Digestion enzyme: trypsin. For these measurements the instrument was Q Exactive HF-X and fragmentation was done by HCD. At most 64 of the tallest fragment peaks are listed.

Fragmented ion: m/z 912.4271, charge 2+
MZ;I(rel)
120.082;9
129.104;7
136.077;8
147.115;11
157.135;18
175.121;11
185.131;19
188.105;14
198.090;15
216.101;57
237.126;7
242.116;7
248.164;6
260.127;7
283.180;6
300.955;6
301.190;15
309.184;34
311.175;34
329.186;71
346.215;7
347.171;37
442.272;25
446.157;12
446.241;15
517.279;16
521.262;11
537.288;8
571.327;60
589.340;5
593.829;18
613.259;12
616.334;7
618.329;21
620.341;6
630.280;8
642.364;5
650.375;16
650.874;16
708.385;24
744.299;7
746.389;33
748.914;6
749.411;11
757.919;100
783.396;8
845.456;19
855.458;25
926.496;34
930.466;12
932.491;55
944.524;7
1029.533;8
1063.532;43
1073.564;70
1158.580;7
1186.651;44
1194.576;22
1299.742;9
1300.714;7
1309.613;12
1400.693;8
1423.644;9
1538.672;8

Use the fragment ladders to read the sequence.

The neutral mass is 1822.840 Da for the 2+ precursor at m/z 912.4271.

y ions, from the C-terminus, starting at water plus a proton (19.018):
y1 175.121: +156.103 = R
y3 347.171: +172.050 = a mass that would fit D + G
y4 446.241: +99.070 = V
y5 517.279: +71.038 = A
y6 618.329: +101.050 = T
y7 746.389: +128.060 = Q
y8 845.456: +99.067 = V
y9 932.491: +87.035 = S
y10 1063.532: +131.041 = M
y11 1194.576: +131.044 = M
y12 1309.613: +115.037 = D
y13 1423.644: +114.031 = N
y14 1538.672: +115.028 = D
Gap between the last y ion and the whole peptide (MH+): 285.17 = an unresolved gap

b series, reading in from the N-terminus, initial value a proton (1.007):
b2 185.131: +184.124 = a mass that would fit A + L/I
b? 630.280: +445.149 = an unresolved gap

Between the cleavages of b 185.131 and y 1538.672, by the precursor mass: 101.05 = T

The steps fix [gap 184.124]TDNDMMSVQTAV[gap 172.050]R, where a mass stands for residues that they leave open.

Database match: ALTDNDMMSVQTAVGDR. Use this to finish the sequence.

AL accounts for the 184.124 gap (calc. 184.121).
GD accounts for the 172.050 gap (calc. 172.048).
Calculated mass 1822.819 Da; observed 1822.840 Da.

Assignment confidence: near certain
Fragment assignments: 157.135 a(2), 175.121 y(1), 185.131 b(2), 311.175 VQT-H2O internal, 329.186 VQT internal, 347.171 y(3), 446.157 TDND internal, 446.241 y(4), 517.279 y(5), 613.259 b(6)-NH3, 618.329 y(6), 630.280 b(6), 744.299 b(7)-NH3, 746.389 y(7), 845.456 y(8), 932.491 y(9), 1063.532 y(10), 1194.576 y(11), 1309.613 y(12), 1423.644 y(13), 1538.672 y(14)